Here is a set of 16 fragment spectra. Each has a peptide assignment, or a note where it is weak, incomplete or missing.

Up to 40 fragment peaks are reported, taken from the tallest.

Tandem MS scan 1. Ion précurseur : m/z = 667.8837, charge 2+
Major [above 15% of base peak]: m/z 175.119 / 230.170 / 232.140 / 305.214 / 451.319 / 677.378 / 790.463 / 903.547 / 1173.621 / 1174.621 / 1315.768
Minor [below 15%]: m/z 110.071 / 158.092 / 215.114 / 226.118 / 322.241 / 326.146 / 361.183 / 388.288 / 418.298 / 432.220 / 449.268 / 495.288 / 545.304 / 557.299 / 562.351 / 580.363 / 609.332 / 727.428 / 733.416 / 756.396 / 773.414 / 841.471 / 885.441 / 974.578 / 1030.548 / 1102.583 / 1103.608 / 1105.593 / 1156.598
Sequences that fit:
- (+304.21)-GSIDILAEGR (high, 99%)
Mass error: +0.2 ppm
Source protein: Phosphoribosylformylglycinamidine synthase (Pfas, Q5SUR0)
Residues whose order the peaks leave open: G1-S2
Assigned peaks: y1-NH3 = 158.092; y1 = 175.119; y2-NH3 = 215.114; y2 = 232.140; cleaved tag = 305.214; y3 = 361.183; y4 = 432.220; b2 = 449.268; y5 = 545.304; b3 = 562.351; b4 = 677.378; y7 = 773.414; b5 = 790.463; b6 = 903.547; b7 = 974.578

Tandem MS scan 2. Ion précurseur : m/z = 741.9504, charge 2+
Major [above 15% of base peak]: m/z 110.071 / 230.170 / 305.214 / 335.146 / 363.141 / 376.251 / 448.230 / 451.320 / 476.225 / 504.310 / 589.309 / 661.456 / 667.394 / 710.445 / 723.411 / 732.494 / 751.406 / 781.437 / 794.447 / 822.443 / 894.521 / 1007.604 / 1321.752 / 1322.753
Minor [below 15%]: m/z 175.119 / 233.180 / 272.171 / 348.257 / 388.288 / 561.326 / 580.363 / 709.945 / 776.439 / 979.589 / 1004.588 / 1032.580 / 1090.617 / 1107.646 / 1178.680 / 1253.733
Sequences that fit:
- (+304.21)-AQGW(+3.99)APLK(+304.21) (fairly high, 90%)
Mass error: +0.7 ppm
Source protein: Copine-1 (Cpne1, Q8C166)
Residues whose order the peaks leave open: P6-L7
Assigned peaks: cleaved tag = 305.214; a1 = 348.257; b1 = 376.251; y1 = 451.320; b2 = 504.310; b3 = 561.326; y3 = 661.456; a4 = 723.411; y4 = 732.494; b4 = 751.406; a5 = 794.447; b5 = 822.443; y6 = 979.589; a7 = 1004.588; b7 = 1032.580; y7-NH3 = 1090.617; y7 = 1107.646

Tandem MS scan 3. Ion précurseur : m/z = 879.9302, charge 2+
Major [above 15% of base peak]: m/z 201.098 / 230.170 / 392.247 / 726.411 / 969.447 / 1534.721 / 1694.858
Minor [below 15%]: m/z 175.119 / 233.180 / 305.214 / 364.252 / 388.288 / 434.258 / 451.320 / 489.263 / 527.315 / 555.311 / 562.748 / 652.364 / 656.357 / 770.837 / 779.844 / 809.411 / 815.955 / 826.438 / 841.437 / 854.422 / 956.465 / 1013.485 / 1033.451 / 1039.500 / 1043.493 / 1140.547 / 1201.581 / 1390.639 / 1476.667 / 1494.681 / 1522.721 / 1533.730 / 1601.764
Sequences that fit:
- (+304.21)-SYTM(+15.99)DDGW(+31.99)K(+304.21) (fairly high, 90%)
Mass error: +1.8 ppm
Source protein: LIM domain only 7 (Lmo7, A0AAQ4VMW3)
Residues whose order the peaks leave open: G7-W8
Assigned peaks: cleaved tag = 305.214; a1 = 364.252; b1 = 392.247; y1 = 451.320; a2 = 527.315; b2 = 555.311; y2-NH3 = 652.364; b3 = 656.357; y3 = 726.411; y4 = 841.437; b5-CH4SO = 854.422; y5 = 956.465; b6-CH4SO = 969.447; b6 = 1033.451; y6-CH4SO = 1039.500; y7-CH4SO = 1140.547

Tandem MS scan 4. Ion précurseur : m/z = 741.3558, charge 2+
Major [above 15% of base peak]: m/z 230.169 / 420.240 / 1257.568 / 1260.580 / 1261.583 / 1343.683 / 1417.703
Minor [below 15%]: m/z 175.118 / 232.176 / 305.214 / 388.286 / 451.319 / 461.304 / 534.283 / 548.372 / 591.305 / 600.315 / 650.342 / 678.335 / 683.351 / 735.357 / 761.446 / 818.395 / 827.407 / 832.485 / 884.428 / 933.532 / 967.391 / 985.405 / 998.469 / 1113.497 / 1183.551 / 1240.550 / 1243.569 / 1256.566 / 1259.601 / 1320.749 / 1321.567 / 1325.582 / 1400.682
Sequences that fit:
- [+304.2071]-DNGSGM[+15.9949]C[+45.9877]K[+304.2071] (fairly high, 90%)
Assigned peaks: cleaved tag = 305.214; b1 = 420.240; y1 = 451.319; b2 = 534.283; b3 = 591.305; y2 = 600.315; a4 = 650.342; b4 = 678.335; y3-CH4SO = 683.351; b5 = 735.357; b6-CH4SO = 818.395; y5-CH4SO = 827.407; y6-CH4SO = 884.428; b7-CH4SO = 967.391; y7-CH4SO = 998.469

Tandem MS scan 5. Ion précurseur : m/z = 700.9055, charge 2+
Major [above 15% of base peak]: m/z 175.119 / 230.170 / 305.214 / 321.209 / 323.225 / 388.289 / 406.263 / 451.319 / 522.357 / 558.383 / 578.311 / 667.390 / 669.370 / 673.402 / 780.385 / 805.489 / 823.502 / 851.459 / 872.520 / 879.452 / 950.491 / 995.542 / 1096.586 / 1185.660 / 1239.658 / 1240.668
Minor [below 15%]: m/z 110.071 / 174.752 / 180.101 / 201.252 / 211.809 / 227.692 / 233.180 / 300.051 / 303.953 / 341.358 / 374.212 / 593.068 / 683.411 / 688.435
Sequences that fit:
- (+304.21)-TGDW(+15.99)VAK(+304.21) (fairly high, 90%)
Mass error: +0.6 ppm
Source protein: Isoaspartyl peptidase/L-asparaginase (Asrgl1, Q8C0M9)
Residues whose order the peaks leave open: G2-D3
Assigned peaks: cleaved tag = 305.214; b1 = 406.263; y1 = 451.319; y2 = 522.357; b3 = 578.311; b4 = 780.385; y4-H2O = 805.489; y4 = 823.502; a5 = 851.459; b5 = 879.452; b6 = 950.491; y6 = 995.542

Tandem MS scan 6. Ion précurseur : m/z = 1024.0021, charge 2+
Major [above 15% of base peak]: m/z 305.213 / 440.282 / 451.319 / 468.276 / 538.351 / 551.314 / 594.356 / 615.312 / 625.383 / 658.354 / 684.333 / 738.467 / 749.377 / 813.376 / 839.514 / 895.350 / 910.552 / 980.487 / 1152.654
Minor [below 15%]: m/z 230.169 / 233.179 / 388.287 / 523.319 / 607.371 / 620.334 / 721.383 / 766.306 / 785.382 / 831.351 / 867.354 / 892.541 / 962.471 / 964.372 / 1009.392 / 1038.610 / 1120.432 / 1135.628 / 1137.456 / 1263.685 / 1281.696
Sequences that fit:
- [+304.2071]-YM[+15.9949]C[+47.9847]ENQATISSK[+304.2071] (low, 40%)
Assigned peaks: cleaved tag = 305.213; a1 = 440.282; y1 = 451.319; b1 = 468.276; y2 = 538.351; b2-CH4SO = 551.314; y3-H2O = 607.371; b2 = 615.312; y3 = 625.383; y4 = 738.467; b3 = 766.306; b4-CH4SO = 831.351; y5 = 839.514; a4 = 867.354; y6-H2O = 892.541; b4 = 895.350; y6 = 910.552; b5 = 1009.392; y7 = 1038.610; b6-NH3 = 1120.432; y8-NH3 = 1135.628; b6 = 1137.456; y8 = 1152.654; y9-H2O = 1263.685; y9 = 1281.696

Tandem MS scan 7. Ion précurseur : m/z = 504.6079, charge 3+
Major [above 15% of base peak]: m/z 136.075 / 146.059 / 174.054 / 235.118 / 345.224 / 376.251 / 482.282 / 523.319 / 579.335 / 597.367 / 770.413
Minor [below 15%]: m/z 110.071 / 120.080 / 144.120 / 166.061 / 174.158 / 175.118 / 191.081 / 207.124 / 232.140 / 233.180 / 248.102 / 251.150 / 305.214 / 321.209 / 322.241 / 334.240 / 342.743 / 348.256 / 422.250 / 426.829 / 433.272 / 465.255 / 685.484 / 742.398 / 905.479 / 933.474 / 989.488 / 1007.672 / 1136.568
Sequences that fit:
- (+304.21)-AFGW(+3.99)YPHLGR (fairly high, 90%)
Mass error: +0.9 ppm
Source protein: Lactadherin (Mfge8, P21956)
Residues whose order the peaks leave open: G3-W4
Assigned peaks: H immonium = 110.071; F immonium = 120.080; Y immonium = 136.075; y1 = 175.118; internal PH-CO = 207.124; y2 = 232.140; internal PH = 235.118; internal GW(+3.99) = 248.102; internal HL = 251.150; cleaved tag = 305.214; y3 = 345.224; a1 = 348.256; b1 = 376.251; y4-NH3 = 465.255; y4 = 482.282; b2 = 523.319; y5 = 579.335; y6 = 742.398; b4 = 770.413; a5 = 905.479; b5 = 933.474; y8 = 989.488; y9 = 1136.568

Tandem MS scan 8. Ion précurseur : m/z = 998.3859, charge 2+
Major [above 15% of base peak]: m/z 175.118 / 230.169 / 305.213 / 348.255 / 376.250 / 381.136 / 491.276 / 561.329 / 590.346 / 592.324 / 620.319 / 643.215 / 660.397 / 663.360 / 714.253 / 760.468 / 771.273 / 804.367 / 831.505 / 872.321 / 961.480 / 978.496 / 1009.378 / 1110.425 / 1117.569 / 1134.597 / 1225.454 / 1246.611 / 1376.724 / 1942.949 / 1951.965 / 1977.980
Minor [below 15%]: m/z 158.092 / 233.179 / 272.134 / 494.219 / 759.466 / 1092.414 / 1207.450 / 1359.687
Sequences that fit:
- [+304.2071]-ADEC[+47.9847]DTHTGAC[+45.9877]LGC[+45.9877]R (low, 40%)
Assigned peaks: y1-NH3 = 158.092; y1 = 175.118; cleaved tag = 305.213; a1 = 348.255; b1 = 376.250; y3 = 381.136; b2 = 491.276; y4 = 494.219; a3 = 592.324; b3 = 620.319; y5 = 643.215; y6 = 714.253; y7 = 771.273; y8 = 872.321; y9 = 1009.378; y10-H2O = 1092.414; y10 = 1110.425; y11-H2O = 1207.450; y11 = 1225.454

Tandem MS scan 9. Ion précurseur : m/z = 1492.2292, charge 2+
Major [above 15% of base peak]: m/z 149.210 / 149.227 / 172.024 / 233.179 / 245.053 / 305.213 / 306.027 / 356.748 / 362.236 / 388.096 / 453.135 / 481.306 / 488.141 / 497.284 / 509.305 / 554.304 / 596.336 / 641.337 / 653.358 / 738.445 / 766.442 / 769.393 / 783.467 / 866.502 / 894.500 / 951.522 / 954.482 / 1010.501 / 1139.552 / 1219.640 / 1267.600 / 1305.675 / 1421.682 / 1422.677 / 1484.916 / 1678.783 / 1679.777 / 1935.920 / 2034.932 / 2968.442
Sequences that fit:
- (+304.21)-GFSGLQGPP(+15.99)GSP(+15.99)GSPGEQGPSGASGPAGPR (medium, 65%)
Assigned peaks: cleaved tag = 305.213; b1 = 362.236; a2 = 481.306; y5 = 497.284; b2 = 509.305; y6 = 554.304; b3 = 596.336; y7 = 641.337; b4 = 653.358; a5 = 738.445; b5 = 766.442; y9 = 769.393; a6 = 866.502; b6 = 894.500; b7 = 951.522; y12 = 1010.501; y14 = 1267.600; b11 = 1305.675; y16 = 1421.682; y19 = 1678.783

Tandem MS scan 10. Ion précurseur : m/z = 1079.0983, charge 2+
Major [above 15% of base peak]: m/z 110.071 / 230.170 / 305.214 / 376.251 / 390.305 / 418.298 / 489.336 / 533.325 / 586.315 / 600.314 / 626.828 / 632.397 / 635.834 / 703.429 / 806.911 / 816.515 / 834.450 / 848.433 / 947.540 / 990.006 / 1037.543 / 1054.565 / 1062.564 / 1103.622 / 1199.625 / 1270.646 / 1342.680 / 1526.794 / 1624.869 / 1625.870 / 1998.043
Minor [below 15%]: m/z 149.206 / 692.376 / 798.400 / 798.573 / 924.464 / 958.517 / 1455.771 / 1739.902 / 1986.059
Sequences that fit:
- (+304.21)-LDVAITGEPPPTATW(+15.99)LR (very low, 10%)
- (+304.21)-LDVAITGEP(+15.99)PPTATWLR (very low, 10%)
- (+304.21)-LDVAITGEPP(+15.99)PTATWLR (very low, 10%)
- (+304.21)-LDVAITGEPPP(+15.99)TATWLR (very low, 10%)
Localization is not certain.
Assigned peaks for the first candidate: cleaved tag = 305.214; a1 = 390.305; b1 = 418.298; b2 = 533.325; b3 = 632.397; b4 = 703.429; b5 = 816.515; y9-NH3 = 1037.543; y9 = 1054.565; b8 = 1103.622; y15 = 1624.869; y16 = 1739.902

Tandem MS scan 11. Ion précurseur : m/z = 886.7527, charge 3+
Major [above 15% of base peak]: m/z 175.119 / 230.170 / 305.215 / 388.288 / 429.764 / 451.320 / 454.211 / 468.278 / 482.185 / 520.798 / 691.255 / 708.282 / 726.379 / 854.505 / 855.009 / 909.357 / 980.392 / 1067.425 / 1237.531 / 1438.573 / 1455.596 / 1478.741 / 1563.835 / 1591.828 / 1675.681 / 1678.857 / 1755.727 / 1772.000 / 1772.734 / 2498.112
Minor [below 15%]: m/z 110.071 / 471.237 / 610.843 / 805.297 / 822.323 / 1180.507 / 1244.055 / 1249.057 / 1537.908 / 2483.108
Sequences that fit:
- [+304.2071]-C[+45.9877]K[+304.2071]PGYW[+31.9898]GLSASNPEGC[+45.9877]TR (low, 40%)
Assigned peaks: y1 = 175.119; cleaved tag = 305.215; b1 = 454.211; y4 = 482.185; b4^2 = 520.798; y6-NH3 = 691.255; y6 = 708.282; y7-NH3 = 805.297; y7 = 822.323; y8 = 909.357; y9 = 980.392; y10 = 1067.425; y11 = 1180.507; y12 = 1237.531; y13-NH3 = 1438.573; y13 = 1455.596; b7 = 1478.741; a8 = 1563.835; b8 = 1591.828; y15 = 1675.681; b9 = 1678.857; y16 = 1772.734

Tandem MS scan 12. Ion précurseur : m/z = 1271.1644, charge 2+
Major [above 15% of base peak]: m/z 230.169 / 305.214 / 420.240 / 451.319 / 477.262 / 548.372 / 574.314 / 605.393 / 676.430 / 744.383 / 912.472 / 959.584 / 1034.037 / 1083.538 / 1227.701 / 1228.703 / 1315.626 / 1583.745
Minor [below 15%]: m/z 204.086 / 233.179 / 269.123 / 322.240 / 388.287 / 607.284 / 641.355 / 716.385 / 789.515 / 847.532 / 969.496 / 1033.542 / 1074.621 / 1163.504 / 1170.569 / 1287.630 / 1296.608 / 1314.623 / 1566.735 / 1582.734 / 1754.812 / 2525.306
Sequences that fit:
- (+304.21)-DGPP(+15.99)GPAGNSGSPGNP(+15.99)GIAGPK(+304.21) (medium, 75%)
Assigned peaks: internal PGN = 269.123; cleaved tag = 305.214; b1 = 420.240; y1 = 451.319; b2 = 477.262; y2 = 548.372; b3 = 574.314; y3 = 605.393; y4 = 676.430; a5 = 716.385; b5 = 744.383; y5 = 789.515; b7 = 912.472; y7 = 959.584; b8 = 969.496; b9 = 1083.538; b10 = 1170.569; y10 = 1227.701; b12-H2O = 1296.608; b12 = 1314.623; b15 = 1582.734

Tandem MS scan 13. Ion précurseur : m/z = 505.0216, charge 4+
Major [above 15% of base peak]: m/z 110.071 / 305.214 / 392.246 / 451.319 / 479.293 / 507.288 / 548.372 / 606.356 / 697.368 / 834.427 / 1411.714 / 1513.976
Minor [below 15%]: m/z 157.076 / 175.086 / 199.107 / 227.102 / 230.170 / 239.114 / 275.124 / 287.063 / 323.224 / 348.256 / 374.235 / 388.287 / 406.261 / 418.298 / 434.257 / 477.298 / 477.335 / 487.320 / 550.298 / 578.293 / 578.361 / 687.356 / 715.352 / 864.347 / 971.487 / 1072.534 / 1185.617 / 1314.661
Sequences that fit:
- [+304.2071]-W[+15.9949]VPEITHHC[+45.9877]PK[+304.2071] (low, 40%)
Assigned peaks: H immonium = 110.071; internal PE-CO = 199.107; internal PE = 227.102; internal TH = 239.114; internal HH = 275.124; internal HC[+45.9877] = 287.063; cleaved tag = 305.214; y1 = 451.319; a1 = 479.293; b1 = 507.288; y2 = 548.372; internal PEITH = 578.293; a2 = 578.361; b2 = 606.356; y3 = 697.368; internal PEITHH = 715.352; y4 = 834.427; y5 = 971.487; y6 = 1072.534; y7 = 1185.617; y8 = 1314.661; y9 = 1411.714

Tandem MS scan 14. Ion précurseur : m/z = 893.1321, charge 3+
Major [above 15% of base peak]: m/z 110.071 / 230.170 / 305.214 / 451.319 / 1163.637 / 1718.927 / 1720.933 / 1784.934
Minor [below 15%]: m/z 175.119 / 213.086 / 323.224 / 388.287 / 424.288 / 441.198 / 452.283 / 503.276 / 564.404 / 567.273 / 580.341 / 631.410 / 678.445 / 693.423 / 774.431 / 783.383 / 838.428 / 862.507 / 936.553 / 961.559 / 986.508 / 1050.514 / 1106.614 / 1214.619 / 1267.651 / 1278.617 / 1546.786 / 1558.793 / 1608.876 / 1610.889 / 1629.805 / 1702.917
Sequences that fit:
- (+304.21)-M(+15.99)DISAPDVEVHGPEW(+15.99)NLK(+304.21) (low, 55%)
- (+304.21)-M(+15.99)DISAPDVEVHGP(+15.99)EWNLK(+304.21) (very low, 20%)
Localization is not certain.
Assigned peaks for the first candidate: H immonium = 110.071; cleaved tag = 305.214; internal PDVE = 441.198; y1 = 451.319; b2-CH4SO = 503.276; y2 = 564.404; b2 = 567.273; y3 = 678.445; b5-CH4SO = 774.431; b5 = 838.428; y4-H2O = 862.507; b7-CH4SO = 986.508; b7 = 1050.514; y6 = 1106.614; y7 = 1163.637; b9-CH4SO = 1214.619; b9 = 1278.617

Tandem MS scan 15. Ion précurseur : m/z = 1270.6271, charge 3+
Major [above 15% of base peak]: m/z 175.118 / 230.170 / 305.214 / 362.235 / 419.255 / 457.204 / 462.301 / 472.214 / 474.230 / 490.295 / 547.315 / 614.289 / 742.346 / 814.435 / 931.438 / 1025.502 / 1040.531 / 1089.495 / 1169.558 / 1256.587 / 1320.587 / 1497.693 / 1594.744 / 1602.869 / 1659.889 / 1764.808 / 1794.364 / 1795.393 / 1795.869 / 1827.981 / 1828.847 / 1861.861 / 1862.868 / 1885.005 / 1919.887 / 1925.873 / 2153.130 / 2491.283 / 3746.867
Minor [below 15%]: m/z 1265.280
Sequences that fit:
- (+304.21)-GGAGPP(+15.99)GPEGGK(+304.21)GP(+15.99)AGPP(+15.99)GPP(+15.99)GASGSP(+15.99)GLQGM(+15.99)P(+15.99)GER (very low, 30%)
- (+304.21)-GGAGPP(+15.99)GP(+15.99)EGGK(+304.21)GPAGPP(+15.99)GPP(+15.99)GASGSP(+15.99)GLQGM(+15.99)P(+15.99)GER (very low, 5%)
Localization is not certain.
Assigned peaks for the first candidate: y1 = 175.118; cleaved tag = 305.214; b1 = 362.235; b2 = 419.255; y4-NH3 = 457.204; a3 = 462.301; y4 = 474.230; b3 = 490.295; b4 = 547.315; y6-CH4SO = 614.289; y7-CH4SO = 742.346; b7 = 814.435; y10-CH4SO = 1025.502; b9 = 1040.531; y10 = 1089.495; y12-CH4SO = 1169.558; y13-CH4SO = 1256.587; y13 = 1320.587; y16-CH4SO = 1497.693; y17-CH4SO = 1594.744; y19-CH4SO = 1764.808; b15 = 1827.981; y20-CH4SO = 1861.861; b16 = 1885.005; y20 = 1925.873

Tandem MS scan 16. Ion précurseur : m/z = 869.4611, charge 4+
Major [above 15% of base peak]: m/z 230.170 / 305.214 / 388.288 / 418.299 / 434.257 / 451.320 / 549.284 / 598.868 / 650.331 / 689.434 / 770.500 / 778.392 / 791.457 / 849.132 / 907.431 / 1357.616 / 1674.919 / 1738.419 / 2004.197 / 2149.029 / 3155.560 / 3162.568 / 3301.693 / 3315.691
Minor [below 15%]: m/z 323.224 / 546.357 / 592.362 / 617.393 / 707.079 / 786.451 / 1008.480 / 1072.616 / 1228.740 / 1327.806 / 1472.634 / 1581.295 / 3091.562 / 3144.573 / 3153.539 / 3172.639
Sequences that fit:
- (+304.21)-EDTQETSFN(+0.98)DK(+304.21)QDVSEK(+304.21)EK(+304.21) (fairly high, 85%)
Mass error: -0.1 ppm
Source protein: Neutrophilic granule protein (Ngp, O08692)
Residues whose order the peaks leave open: S7-N9, K11-D13, S15-E18
Assigned peaks: cleaved tag = 305.214; b1 = 434.257; y1 = 451.320; b2 = 549.284; b3 = 650.331; b4 = 778.392; b5 = 907.431; b6 = 1008.480; y5 = 1228.740; y6 = 1327.806; b9 = 1357.616; b10 = 1472.634

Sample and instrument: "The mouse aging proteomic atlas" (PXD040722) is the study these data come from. The sample was sourced from Mus musculus. The digestion used trypsin. Instrument: Orbitrap Fusion Lumos.